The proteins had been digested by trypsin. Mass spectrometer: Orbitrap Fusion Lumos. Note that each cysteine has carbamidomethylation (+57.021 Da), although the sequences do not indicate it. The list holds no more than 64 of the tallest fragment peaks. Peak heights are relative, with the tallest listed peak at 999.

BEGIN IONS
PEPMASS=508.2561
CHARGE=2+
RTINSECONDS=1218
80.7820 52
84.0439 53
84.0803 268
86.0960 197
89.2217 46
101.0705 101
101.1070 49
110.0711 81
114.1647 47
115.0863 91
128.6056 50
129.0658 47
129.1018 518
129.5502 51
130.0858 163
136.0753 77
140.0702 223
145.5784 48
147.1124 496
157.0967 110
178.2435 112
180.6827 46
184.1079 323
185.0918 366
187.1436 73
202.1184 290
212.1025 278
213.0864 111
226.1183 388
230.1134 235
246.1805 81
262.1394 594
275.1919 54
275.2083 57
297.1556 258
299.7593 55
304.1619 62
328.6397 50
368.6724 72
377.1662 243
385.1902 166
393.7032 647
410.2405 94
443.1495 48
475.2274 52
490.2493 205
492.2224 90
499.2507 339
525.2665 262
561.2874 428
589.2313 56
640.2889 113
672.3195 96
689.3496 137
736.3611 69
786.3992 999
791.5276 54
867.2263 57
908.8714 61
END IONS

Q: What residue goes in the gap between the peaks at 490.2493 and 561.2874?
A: Peak-to-peak difference 71.0381; matches alanine (A), residue mass 71.0371.

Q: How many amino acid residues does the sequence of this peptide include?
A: 9 residues in total.

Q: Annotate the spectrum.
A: 147.11: y1 +K, 262.14: y2 +D, 377.17: y3 +D, 490.25: y4 +I, 561.29: y5 +A, 689.35: y6 +Q, 786.40: y7 +P, 393.70: y7²⁺, 230.11: b2 +QT, 129.10: y1-H2O, 130.09: y1-NH3, 672.32: y6-NH3, 385.19: y7-NH3²⁺, 212.10: b2-H2O, 213.09: b2-NH3, 736.36: b7-H2O, 101.07: a1, 202.12: a2, 499.25: precursor-H2O²⁺, 226.12: internal-PQ, 297.16: internal-PQA, 410.24: internal-PQAI, 525.27: internal-PQAID, 640.29: internal-PQAIDD, 84.04: Imm-Q-NH3, 84.08: Imm-K-NH3, 86.10: Imm-L/I, 101.11: Imm-K

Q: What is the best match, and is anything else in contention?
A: QTPQAIDDK [very high]

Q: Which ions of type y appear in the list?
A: y1, y2, y3, y4, y5, y6 and y7.

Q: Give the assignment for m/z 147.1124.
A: Ion y1 is the peak at m/z 147.1124: the last residue (K), charge 1+.